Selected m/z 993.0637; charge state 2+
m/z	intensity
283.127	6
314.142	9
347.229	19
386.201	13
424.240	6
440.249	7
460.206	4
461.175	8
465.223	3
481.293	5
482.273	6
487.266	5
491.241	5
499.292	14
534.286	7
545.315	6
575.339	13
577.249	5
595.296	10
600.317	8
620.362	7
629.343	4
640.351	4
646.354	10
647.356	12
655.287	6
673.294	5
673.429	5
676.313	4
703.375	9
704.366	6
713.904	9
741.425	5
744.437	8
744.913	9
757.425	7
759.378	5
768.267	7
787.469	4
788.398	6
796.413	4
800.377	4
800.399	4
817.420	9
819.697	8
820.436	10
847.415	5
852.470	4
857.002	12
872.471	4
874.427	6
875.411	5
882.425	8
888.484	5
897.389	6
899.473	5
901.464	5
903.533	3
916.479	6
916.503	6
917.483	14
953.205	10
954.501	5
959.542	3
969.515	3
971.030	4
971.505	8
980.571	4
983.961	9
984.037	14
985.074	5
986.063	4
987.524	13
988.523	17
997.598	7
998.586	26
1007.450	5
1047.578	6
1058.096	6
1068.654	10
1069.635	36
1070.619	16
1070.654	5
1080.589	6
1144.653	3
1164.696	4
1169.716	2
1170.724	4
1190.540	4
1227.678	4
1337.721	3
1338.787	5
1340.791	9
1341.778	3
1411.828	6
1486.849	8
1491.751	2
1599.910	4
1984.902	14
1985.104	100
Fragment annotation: 347.229 [y3], 386.201 [b5], 499.292 [b6], 575.339 [y5], 646.354 [b7], 703.375 [b8], 800.399 [b9-NH3], 817.420 [b9], 857.002 [y17++], 916.479 [b10], 969.515 [b11-H2O], 980.571 [y10-H2O], 987.524 [b11], 998.586 [y10], 1069.635 [y11], 1599.910 [y16], 1985.104 [p]
ID: GGSALLFGNVAPGGIVN[Deamidated]LVTK
Chance of being right: 95%
Calculated monoisotopic mass: 1984.0993 Da; Precursor error: +6.8 ppm; Intensity explained: 36%; Protein match: Iron complex outermembrane recepter protein (SAMN05444388_10520, A0A1M5NI94); Residues: 149-169

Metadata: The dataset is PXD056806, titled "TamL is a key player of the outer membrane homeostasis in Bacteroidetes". Species: Flavobacterium johnsoniae. Conditions of this sample: medium: CYE medium. Digestion: trypsin. Which instrument? timsTOF Pro.